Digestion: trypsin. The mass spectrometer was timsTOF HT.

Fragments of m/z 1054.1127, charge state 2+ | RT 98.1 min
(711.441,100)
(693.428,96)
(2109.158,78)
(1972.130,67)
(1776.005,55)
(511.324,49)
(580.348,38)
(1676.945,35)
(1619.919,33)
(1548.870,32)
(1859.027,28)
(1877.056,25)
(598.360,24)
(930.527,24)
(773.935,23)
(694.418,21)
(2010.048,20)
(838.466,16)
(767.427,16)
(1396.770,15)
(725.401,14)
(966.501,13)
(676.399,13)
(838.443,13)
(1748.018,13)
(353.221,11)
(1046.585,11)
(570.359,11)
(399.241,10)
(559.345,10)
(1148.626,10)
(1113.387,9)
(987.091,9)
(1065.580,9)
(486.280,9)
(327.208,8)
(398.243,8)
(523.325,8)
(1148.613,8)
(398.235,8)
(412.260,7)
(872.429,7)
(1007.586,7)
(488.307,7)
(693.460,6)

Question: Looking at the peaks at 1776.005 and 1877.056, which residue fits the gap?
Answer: Gap of 101.051 observed, consistent with residue mass 101.048 for threonine (T).

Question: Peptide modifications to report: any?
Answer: Negative.

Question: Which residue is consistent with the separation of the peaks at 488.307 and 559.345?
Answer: It works out to 71.038, which fits alanine (A) (residue mass 71.037).

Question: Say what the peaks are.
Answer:
711.441	b7+
693.428	b7-H2O+
1972.130	b21-H2O+
1776.005	b19+
511.324	b5+
580.348	b6-H2O+
1676.945	b18+
1619.919	b17+
1548.870	b16+
1859.027	b20-H2O+
1877.056	b20+
598.360	b6+
694.418	b7-NH3+
1396.770	y15+
1748.018	a19+
570.359	a6+
559.345	y6+
1148.626	b12-NH3+
327.208	b3+
398.243	b4+
1007.586	b10+
488.307	y5+

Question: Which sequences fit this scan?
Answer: IVNAISLPAQSAGNLVAGVTIV [99%]

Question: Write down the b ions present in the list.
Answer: b3, b4, b5, b6, b7, b10, b16, b17, b18, b19 and b20.